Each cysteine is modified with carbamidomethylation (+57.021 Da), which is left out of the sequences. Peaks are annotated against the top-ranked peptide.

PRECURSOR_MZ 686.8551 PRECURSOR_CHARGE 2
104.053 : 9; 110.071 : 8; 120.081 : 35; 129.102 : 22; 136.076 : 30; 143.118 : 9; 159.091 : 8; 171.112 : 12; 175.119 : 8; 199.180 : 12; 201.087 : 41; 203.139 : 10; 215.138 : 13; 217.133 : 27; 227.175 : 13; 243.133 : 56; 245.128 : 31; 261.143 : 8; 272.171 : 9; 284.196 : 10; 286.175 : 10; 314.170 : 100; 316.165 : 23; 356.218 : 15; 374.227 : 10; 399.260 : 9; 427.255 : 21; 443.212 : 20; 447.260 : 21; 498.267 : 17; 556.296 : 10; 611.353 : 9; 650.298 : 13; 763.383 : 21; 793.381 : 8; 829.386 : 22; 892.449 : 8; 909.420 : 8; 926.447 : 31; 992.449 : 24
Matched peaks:
* 203.139 = y2 +AI
* 447.260 = y4 +PF
* 650.298 = b6
* 763.383 = b7 +L
* 926.447 = b8 +Y
* 909.420 = b8-NH3
* 316.165 = internal PFA
* 110.071 = imm H
* 120.081 = imm F
* 136.076 = imm Y
Hits:
1) AHQANQLYPFAI	fair, 75%
Precursor neutral mass: 1371.696 Da

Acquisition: Biological source: Homo sapiens. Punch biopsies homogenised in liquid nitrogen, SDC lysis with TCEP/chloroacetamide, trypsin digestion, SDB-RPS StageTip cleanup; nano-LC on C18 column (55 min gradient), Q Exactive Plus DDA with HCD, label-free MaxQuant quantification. The sample: material: healthy skin; clinical group: healthy volunteer. Digestion protease: trypsin. Tandem mass spectra were obtained by HCD.